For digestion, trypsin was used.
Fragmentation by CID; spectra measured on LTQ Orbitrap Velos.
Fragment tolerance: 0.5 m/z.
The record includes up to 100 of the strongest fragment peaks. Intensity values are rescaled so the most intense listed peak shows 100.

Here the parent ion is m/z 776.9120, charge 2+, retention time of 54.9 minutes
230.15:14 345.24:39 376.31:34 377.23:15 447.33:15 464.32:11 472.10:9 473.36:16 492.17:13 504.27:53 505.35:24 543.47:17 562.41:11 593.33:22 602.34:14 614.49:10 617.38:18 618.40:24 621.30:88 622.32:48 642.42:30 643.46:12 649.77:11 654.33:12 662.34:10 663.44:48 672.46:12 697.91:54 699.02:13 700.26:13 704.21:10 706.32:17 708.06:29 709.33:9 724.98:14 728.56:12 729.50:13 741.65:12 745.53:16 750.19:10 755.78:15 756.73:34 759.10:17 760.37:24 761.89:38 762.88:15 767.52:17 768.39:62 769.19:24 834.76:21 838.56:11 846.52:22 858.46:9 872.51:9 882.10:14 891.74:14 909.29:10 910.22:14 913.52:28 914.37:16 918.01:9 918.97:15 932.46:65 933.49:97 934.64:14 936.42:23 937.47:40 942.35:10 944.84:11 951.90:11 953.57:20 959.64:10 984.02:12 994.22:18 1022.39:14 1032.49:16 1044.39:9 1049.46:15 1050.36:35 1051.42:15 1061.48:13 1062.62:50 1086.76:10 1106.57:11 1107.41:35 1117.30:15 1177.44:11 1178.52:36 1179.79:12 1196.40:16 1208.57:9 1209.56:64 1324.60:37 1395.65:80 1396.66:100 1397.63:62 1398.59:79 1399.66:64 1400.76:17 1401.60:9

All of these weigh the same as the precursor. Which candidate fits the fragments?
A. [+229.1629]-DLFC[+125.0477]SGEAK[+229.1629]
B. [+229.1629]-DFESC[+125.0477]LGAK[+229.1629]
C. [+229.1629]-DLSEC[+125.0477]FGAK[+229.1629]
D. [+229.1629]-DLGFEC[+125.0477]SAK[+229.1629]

Option B: [+229.1629]-DFESC[+125.0477]LGAK[+229.1629]. Matched b and y ions: 6 for A, 15 for B, 8 for C and 9 for D.

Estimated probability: 0.99
Marked peaks: b(1) at 345.24 | y(1) at 376.31 | y(2) at 447.33 | a(2) at 464.32 | b(2) at 492.17 | y(3) at 504.27 | y(3) 13C at 505.35 | a(3) at 593.33 | y(4) at 617.38 | b(3) at 621.30 | b(3) 13C at 622.32 | prec-H2O^2+ at 768.39 | y(6) at 932.46 | b(5) at 936.42 | b(6) at 1049.46 | y(7) at 1061.48 | b(7) at 1106.57 | b(8) at 1177.44 | y(8) at 1208.57